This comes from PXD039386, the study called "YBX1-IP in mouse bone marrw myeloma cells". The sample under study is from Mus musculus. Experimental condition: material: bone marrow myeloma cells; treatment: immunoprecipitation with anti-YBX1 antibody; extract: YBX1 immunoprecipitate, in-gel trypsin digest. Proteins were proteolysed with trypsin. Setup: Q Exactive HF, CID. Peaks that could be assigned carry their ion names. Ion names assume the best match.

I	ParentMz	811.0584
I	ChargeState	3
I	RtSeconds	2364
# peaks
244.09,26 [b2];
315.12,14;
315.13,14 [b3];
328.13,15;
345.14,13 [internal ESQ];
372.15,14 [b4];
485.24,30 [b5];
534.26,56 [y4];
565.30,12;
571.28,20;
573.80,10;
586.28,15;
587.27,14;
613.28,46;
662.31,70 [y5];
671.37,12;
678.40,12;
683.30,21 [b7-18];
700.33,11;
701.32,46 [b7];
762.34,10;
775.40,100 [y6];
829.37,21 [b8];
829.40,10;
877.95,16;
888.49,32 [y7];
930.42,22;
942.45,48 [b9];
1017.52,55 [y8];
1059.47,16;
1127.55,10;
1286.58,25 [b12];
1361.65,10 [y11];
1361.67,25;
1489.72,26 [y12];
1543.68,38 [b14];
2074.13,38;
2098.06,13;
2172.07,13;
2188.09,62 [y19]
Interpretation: [+57.0215]-DAAGLESQLQDTQELLQEETR 70% or D[+57.0215]AAGLESQLQDTQELLQEETR 5%
The fragments leave the site open.